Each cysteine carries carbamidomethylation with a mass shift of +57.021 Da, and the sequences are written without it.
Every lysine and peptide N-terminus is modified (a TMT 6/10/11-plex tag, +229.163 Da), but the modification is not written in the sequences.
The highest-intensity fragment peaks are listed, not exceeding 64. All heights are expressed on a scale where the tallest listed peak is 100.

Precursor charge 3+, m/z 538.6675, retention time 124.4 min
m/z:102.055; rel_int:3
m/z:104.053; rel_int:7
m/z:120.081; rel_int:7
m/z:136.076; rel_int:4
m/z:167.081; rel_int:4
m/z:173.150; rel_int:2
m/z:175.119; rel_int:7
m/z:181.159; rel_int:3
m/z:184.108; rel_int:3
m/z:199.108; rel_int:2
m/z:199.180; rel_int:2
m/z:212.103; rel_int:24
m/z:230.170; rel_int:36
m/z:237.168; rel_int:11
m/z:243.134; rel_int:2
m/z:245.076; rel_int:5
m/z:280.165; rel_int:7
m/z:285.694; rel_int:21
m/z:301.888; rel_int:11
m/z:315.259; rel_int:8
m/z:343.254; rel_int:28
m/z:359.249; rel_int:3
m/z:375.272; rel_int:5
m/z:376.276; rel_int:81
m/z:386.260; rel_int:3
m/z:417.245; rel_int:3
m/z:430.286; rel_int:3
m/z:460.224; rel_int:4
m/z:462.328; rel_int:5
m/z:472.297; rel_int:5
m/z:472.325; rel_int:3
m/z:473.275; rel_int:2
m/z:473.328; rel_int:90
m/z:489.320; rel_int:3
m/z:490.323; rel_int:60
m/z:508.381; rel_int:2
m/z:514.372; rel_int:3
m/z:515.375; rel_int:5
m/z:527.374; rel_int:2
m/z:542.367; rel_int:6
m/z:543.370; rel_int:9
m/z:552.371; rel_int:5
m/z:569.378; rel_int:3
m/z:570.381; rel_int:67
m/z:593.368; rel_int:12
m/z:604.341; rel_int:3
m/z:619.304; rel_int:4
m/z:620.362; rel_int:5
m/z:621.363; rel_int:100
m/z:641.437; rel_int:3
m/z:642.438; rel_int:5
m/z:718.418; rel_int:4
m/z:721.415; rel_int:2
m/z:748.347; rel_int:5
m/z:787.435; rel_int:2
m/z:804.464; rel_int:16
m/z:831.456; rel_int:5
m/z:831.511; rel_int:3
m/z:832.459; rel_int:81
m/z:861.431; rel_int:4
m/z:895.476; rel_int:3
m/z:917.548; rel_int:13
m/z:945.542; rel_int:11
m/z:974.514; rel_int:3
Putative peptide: LFMPNLVPPK
Probability: 0.99
Calculated mass: 1612.9781 Da | Bond coverage: 9 of 9 | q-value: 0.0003 | Protein match: Troponin T, cardiac muscle (Tnnt2, P50752) | Taxon: Mus musculus
Fragment ions: immonium M at 104.053, immonium F at 120.081, internal-PN-CO at 184.108, internal-PN at 212.103, tag ion at 230.170, y2 2+ at 237.168, y3 2+ at 285.694, a1 at 315.259, b1 at 343.254, y1-NH3 at 359.249, y1 at 376.276, a2 at 462.328, y2 at 473.328, b2 at 490.323, y3-H2O at 552.371, y3 at 570.381, a3 at 593.368, b3 at 621.363, b4 at 718.418, a5 at 804.464, b5 at 832.459, a6 at 917.548, b6 at 945.542

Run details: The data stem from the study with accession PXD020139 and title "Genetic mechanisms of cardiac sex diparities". The sample material stems from Mus musculus. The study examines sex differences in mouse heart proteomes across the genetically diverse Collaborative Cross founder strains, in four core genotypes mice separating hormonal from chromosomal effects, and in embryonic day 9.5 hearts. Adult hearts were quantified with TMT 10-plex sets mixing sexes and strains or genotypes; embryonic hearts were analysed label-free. Sample details: material: heart; mixed conditions: sexes and strains or genotypes in one TMT set; fraction: 3. Cleavage enzyme: trypsin. Mass spectrometer: Q Exactive HF. Fragmentation method: HCD.